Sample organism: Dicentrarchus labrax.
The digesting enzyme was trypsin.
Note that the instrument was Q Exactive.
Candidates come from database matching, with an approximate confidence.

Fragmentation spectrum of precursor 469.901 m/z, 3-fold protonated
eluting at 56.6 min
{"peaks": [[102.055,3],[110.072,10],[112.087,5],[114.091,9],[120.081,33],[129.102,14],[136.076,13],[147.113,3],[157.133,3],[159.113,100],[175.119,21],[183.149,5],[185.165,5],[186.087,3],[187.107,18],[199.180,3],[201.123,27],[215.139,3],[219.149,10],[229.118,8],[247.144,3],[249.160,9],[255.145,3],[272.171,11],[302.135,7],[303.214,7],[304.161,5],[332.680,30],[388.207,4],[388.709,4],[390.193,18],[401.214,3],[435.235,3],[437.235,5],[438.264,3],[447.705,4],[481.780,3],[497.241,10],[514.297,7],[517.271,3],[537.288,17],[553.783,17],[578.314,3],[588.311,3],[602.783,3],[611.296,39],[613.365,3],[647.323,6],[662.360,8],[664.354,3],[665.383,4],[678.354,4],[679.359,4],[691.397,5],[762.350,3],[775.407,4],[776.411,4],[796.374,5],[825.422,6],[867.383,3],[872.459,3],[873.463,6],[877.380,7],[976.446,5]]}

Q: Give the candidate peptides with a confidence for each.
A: SVDIVDDGFRER
Conf.: 99%
Not ruled out: n/a

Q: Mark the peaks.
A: a2 at 159.113; y10^2 at 611.296; F immonium at 120.081; y5^2 at 332.680; int(DI-CO) at 201.123; y1 at 175.119; b2 at 187.107; y6^2 at 390.193; y9^2 at 553.783; y8^2 at 497.241; int(DI) at 229.118; b3 at 302.135; y7-NH3 at 877.380; y5-NH3 at 647.323; y8-NH3 at 976.446; y2 at 304.161; R-NH3 immonium at 112.087; y7^2 at 447.705; y5 at 664.354; E immonium at 102.055; y6-NH3 at 762.350; y10-NH3^2 at 602.783

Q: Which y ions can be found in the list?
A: y1, y2, y5, y6, y7, y8, y9 and y10.

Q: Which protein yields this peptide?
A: AMP deaminase (ampd2a, A0A8C4I0F2), residues 267 to 278.